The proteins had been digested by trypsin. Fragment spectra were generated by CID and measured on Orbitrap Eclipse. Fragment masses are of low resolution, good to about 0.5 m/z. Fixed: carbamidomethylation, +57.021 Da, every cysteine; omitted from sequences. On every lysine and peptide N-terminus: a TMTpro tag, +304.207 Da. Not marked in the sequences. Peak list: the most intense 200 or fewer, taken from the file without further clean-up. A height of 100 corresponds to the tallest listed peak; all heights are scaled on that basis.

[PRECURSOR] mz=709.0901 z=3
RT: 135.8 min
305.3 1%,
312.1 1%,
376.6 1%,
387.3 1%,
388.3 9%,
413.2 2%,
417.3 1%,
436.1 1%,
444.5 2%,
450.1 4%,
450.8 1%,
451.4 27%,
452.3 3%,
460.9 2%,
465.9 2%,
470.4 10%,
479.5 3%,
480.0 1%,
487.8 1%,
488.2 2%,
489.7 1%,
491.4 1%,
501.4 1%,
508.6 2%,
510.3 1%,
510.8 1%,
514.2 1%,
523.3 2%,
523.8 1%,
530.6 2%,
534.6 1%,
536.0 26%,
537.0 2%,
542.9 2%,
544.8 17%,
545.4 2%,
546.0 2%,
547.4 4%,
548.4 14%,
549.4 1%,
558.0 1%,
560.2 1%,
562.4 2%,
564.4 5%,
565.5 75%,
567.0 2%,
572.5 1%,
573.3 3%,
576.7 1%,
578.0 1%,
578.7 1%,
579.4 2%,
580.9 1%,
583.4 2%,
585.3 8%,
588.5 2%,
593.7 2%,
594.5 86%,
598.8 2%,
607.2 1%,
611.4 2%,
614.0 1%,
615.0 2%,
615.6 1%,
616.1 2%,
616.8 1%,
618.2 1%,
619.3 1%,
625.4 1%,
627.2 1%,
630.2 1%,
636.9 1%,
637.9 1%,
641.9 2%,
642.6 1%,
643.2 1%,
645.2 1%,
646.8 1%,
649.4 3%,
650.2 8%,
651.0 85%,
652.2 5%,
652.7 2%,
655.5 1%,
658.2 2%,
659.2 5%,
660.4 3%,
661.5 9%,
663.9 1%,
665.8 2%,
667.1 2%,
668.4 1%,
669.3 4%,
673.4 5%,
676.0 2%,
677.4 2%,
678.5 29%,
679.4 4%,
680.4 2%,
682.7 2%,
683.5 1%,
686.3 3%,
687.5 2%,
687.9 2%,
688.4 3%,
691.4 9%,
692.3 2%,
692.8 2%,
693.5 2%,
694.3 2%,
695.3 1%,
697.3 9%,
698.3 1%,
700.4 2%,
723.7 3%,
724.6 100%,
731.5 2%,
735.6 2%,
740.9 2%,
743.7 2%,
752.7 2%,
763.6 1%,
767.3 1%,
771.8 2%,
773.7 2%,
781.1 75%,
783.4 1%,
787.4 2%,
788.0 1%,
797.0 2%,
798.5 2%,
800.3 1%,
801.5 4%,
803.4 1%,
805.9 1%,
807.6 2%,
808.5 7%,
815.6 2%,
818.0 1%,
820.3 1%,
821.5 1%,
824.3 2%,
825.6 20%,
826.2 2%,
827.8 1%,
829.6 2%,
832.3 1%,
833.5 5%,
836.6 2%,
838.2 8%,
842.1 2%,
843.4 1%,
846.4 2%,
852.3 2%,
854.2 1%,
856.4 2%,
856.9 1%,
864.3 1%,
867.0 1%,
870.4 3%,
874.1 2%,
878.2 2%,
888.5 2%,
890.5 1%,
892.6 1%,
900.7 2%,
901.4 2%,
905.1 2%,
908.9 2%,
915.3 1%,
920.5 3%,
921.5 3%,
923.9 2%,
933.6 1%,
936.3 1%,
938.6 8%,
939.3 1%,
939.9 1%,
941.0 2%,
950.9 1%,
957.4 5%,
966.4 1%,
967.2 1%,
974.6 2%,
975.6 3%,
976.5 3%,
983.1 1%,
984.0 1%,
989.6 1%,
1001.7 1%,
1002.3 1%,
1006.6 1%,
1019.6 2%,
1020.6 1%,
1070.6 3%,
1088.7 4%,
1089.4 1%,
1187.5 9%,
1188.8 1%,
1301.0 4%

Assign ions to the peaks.
451.4: y(1)
565.5: y(2)
678.5: y(3)
825.6: y(4)
938.6: y(5)
975.6: b(6)
1088.7: b(7)
544.8: b(7)^2
594.5: b(8)^2
651.0: b(9)^2
724.6: b(10)^2
781.1: b(11)^2
547.4: y(2)-18
548.4: y(2)-17
807.6: y(4)-18
808.5: y(4)-17
1070.6: b(7)-18
536.0: b(7)-18^2
452.3: y(1) M+1
549.4: y(2)-17 M+1
679.4: y(3) M+1

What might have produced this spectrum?
YFATTSIVLFLNK
Confidence: firm, 99%

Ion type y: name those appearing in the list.
y1, y2, y3, y4 and y5.

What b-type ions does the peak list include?
b6, b7, b8, b9, b10 and b11.

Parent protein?
Guanine nucleotide-binding protein G(t) subunit alpha-1 (Gnat1, P20612), residues 254 to 266 (shared; other genes: 1).